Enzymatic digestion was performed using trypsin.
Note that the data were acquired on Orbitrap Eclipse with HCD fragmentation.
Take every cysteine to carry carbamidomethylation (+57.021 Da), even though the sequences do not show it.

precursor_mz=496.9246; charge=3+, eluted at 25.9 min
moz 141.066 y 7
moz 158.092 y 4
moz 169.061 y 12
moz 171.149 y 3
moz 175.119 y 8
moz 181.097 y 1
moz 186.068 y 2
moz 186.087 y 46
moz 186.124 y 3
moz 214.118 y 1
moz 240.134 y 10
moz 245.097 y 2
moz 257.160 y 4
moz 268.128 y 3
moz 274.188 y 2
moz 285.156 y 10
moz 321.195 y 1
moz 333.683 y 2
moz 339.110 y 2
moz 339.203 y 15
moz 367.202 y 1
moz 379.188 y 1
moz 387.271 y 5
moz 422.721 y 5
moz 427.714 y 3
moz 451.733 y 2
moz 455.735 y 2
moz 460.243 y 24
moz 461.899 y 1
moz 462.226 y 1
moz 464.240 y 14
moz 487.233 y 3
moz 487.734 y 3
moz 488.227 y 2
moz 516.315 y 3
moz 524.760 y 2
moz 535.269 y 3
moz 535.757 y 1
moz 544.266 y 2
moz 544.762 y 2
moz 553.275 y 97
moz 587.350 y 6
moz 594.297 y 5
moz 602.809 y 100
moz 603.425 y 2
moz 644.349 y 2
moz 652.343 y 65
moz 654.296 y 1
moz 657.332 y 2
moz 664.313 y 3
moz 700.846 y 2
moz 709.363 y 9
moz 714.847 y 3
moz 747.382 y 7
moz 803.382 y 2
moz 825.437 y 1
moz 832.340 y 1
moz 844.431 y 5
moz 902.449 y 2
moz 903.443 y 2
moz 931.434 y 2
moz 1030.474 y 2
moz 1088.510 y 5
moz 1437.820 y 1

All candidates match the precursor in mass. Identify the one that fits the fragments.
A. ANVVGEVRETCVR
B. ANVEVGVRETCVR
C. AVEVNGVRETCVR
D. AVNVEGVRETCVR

(A)
Matched b and y ions per candidate: 12 for A, 10 for B, 6 for C and 9 for D.

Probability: 99%
Interpreted peaks: 602.809 y_10++, 553.275 y_9++, 652.343 y_11++, 186.087 b_2, 460.243 y_7++, 169.061 b_2-NH3, 285.156 b_3, 709.363 y_12++, 175.119 y_1, 1088.510 y_9-NH3, 594.297 y_10-NH3++, 257.160 a_3, 158.092 a_2, 186.124 int. NV-CO, 268.128 b_3-NH3, 535.269 y_4, 664.313 y_5, 274.188 y_2, 803.382 y_6-NH3, 700.846 y_12-NH3++, 544.762 y_9-NH3++, 524.760 y_8++, 544.266 y_9-H2O++, 451.733 y_7-NH3++, 902.449 y_7-NH3, 214.118 int. NV, 367.202 b_4-NH3
Likely also present: M[Oxidation]PCAELVR/2 at m/z 496.24, with 245.097 b_2, 387.271 y_3, 516.315 y_4, 587.350 y_5, 747.382 y_6, 844.431 y_7